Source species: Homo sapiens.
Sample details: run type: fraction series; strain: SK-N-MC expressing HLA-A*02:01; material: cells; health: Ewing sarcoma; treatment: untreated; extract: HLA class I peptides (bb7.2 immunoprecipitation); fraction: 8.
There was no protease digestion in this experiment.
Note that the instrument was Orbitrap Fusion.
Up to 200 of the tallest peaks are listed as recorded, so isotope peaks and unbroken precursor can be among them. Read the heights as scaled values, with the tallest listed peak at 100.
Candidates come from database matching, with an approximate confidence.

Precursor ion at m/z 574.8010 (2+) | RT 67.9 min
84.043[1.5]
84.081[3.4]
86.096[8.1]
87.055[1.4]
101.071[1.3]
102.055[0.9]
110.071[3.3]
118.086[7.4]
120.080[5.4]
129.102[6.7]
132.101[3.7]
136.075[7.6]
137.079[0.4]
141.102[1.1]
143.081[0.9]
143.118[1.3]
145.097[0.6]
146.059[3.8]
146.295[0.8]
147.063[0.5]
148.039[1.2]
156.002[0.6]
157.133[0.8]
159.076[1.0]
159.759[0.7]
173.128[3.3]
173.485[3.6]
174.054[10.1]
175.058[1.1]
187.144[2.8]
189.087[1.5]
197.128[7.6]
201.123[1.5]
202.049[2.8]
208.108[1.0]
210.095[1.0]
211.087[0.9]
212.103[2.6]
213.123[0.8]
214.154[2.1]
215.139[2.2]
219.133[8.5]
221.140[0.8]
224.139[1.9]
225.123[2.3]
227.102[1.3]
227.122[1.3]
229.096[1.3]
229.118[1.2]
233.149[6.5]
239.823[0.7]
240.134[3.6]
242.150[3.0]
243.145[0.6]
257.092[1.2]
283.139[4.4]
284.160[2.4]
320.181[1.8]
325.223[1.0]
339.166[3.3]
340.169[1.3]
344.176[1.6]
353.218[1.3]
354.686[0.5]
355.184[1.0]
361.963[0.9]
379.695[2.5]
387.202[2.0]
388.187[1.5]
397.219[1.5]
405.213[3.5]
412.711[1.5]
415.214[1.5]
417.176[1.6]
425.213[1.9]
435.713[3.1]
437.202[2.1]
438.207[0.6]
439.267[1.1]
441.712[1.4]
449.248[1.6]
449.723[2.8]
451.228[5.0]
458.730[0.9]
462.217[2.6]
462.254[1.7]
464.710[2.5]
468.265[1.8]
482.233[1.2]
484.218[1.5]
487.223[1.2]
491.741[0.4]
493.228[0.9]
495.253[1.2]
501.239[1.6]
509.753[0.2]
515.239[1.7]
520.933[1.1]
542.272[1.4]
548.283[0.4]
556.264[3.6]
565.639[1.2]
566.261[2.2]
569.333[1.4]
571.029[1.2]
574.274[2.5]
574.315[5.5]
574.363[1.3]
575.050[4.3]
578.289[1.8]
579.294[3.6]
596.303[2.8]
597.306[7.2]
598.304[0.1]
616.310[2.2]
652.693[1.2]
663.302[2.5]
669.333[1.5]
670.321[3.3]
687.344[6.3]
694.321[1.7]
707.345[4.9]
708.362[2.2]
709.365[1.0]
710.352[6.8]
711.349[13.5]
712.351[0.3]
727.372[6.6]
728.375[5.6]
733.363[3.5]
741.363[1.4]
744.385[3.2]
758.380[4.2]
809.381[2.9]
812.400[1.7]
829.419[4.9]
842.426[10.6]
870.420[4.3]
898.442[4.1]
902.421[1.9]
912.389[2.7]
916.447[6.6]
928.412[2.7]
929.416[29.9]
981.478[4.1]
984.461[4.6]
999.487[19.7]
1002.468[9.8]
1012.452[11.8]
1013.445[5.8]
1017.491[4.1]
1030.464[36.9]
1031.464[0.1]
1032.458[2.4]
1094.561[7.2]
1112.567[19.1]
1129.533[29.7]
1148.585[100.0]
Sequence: QLYPNAAASTL, probability 0.99
Modifications: none | Elemental formula: C51H81N13O17 | Calculated monoisotopic mass: 1147.5873 Da | Explained intensity: 32% | Backbone bonds with an ion: 8 of 10 | Precursor neutral mass: 1147.587 Da | Order not fixed by the main ion series: Q1-L2, P4-N5
Annotated peaks:
- 1148.59: p
- 999.49: b10-H2O
- 86.10: Imm-L/I
- 136.08: Imm-Y
- 916.45: b9
- 233.15: y2
- 687.34: b6
- 829.42: b8
- 758.38: b7
- 1017.49: b10
- 898.44: b9-H2O
- 132.10: y1
- 405.21: b3
- 670.32: b6-NH3
- 744.39: y8
- 242.15: b2
- 225.12: b2-NH3
- 215.14: y2-H2O
- 616.31: b5
- 214.15: a2
- 387.20: b3-H2O
- 224.14: b2-H2O
- 320.18: y3
- 462.25: y5
- 84.04: Imm-Q-NH3
- 388.19: b3-NH3
- 669.33: b6-H2O
- 87.06: Imm-N
- 101.07: a1
- 137.08: Imm-Y isotope